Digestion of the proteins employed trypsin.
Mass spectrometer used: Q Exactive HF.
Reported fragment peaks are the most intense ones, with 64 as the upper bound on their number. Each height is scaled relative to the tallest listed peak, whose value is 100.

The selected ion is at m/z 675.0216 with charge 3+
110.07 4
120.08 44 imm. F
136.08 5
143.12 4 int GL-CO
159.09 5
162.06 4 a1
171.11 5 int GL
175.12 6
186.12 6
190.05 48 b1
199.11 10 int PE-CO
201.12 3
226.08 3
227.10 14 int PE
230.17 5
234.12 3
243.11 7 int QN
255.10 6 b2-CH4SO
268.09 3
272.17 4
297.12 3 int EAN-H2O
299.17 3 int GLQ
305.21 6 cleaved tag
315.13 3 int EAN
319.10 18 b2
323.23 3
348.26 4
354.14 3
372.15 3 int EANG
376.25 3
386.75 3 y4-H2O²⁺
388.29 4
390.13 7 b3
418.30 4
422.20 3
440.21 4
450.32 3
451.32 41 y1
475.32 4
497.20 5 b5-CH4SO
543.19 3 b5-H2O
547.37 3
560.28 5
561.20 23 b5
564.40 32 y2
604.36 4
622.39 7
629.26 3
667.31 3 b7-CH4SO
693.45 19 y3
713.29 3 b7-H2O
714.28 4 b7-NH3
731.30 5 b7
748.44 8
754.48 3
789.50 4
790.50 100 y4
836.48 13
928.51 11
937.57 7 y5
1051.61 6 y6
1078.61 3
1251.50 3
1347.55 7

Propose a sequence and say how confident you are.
{"[Acetyl]-M[Oxidation]EANGLGLQNFPELK[TMTpro]": "99%"}

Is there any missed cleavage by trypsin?
It has none.

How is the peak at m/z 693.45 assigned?
It is y3 at m/z 693.45: the last 3 residues (ELK), charge 1+.

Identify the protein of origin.
Uroporphyrinogen decarboxylase (Urod, A0A9K3Y7K6), residues 1 to 15.